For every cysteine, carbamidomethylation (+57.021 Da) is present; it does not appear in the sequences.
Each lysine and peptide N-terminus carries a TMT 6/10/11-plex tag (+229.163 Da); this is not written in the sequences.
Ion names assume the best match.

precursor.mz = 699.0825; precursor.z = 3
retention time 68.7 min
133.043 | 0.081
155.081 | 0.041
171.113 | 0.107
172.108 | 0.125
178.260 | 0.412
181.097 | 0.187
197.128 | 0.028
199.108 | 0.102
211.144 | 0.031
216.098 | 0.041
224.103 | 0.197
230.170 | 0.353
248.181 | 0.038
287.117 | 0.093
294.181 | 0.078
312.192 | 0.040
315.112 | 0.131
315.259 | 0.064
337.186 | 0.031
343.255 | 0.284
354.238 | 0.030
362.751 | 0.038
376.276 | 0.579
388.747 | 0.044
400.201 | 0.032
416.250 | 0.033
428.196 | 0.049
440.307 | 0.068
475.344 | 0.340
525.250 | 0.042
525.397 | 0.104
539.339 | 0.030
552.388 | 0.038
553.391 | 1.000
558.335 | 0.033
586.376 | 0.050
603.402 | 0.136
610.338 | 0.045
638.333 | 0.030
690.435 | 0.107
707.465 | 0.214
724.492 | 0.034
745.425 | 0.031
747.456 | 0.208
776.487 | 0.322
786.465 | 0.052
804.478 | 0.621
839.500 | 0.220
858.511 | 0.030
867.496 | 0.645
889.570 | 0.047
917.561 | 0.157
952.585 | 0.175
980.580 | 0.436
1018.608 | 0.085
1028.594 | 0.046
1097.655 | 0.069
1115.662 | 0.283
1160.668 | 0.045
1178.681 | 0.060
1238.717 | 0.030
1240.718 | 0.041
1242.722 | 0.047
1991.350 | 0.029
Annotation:
  376.276 y1 +K
  475.344 y2 +V
  603.402 y3 +Q
  690.435 y4 +S
  747.456 y5 +G
  804.478 y6 +G
  917.561 y7 +L
  1018.608 y8 +T
  1115.662 y9 +P
  558.335 y9²⁺
  343.255 b1 +L
  440.307 b2 +P
  553.391 b3 +L
  707.465 b5 +PG
  867.496 b6 +C
  980.580 b7 +L
  1178.681 b9 +PT
  586.376 y3-NH3
  786.465 y6-H2O
  1097.655 y9-H2O
  1160.668 b9-H2O
  315.259 a1
  525.397 a3
  839.500 a6
  952.585 a7
  155.081 int(PG)
  171.113 int(LG)
  181.097 int(PT-H2O)
  199.108 int(PT)
  211.144 int(PL)
  216.098 int(SQ)
  294.181 int(LPT-H2O)
  312.192 int(LPT)
  315.112 int(PGC)
  428.196 int(LPGC)
  525.250 int(PLPGC)
  638.333 int(PLPGCL)
  133.043 Imm-C(cam)
  230.170 tag ion
Assignment: LPLPGCLPTLGGSQVK, firm, 99%
Mods: only the fixed ones
Chemical formula: C89[13C]8H165N21[15N]2O25S
Mass error: -1.0 ppm
Explained intensity: 80%
Bond coverage: 14 of 15
Observed mass: 2094.226 Da
Residues whose order the peaks leave open: P4-G5

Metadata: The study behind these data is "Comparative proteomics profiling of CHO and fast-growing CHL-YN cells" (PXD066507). Source species: Cricetulus griseus. Recorded for this sample: tmt channels: CHO-K1-IgG cells, CHL-YN-IgG cells, lung tissue (triplicates); fraction: 23. The peptides come from proteins digested with trypsin. For these measurements the instrument was Orbitrap Fusion Lumos and fragmentation was done by HCD.